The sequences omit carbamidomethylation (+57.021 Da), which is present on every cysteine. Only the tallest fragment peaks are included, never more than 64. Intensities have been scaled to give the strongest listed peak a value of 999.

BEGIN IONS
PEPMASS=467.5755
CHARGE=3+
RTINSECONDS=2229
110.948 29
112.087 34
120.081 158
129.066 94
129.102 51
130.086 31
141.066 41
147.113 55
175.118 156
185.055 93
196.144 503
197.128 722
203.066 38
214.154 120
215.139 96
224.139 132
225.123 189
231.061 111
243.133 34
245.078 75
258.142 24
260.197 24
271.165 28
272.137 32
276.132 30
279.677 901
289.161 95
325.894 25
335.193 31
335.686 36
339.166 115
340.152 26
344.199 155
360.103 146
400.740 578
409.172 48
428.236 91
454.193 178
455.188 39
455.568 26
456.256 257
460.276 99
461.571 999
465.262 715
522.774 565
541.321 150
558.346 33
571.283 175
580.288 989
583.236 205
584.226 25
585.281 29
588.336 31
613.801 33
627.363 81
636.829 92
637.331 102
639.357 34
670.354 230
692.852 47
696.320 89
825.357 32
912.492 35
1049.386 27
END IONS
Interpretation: QLDDEIELRNR, confident
Formula: C57H97N19O22 | Matched intensity: 75% | Protein match: Centrosome and spindle pole-associated protein 1 (CSPP1, Q1MSJ5) | Protein positions: 263-273 | Organism: Homo sapiens | Residues whose order the peaks leave open: L8-R9
Identified fragments:
y1 +R	175.118
y2 +N	289.161
y4 +LR	558.346
y4 2+	279.677
y5 2+ +E	344.199
y6 2+ +I	400.740
y7 2+ +E	465.262
y8 2+ +D	522.774
y9 2+ +D	580.288
y10 2+ +L	636.829
b10 2+	613.801
y2-NH3	272.137
y3-NH3	428.236
y4-NH3	541.321
y4-NH3 2+	271.165
y5-H2O 2+	335.193
y5-NH3 2+	335.686
y7-NH3	912.492
y7-H2O 2+	456.256
y9-H2O 2+	571.283
b2-H2O	224.139
b2-NH3	225.123
b3-H2O	339.166
b3-NH3	340.152
b4-H2O	454.193
b5-H2O	583.236
b6-H2O	696.320
b7-H2O	825.357
a2	214.154
precursor-H2O 3+	461.571
int DD-CO	203.066
int EI-CO	215.139
int DD	231.061
int EI	243.133
int DE	245.078
int DDE	360.103
immonium R-NH3	112.087
y10 2+ M+1	637.331

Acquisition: Material from Homo sapiens was analysed. Proteins were proteolysed with trypsin. Fragmentation = HCD.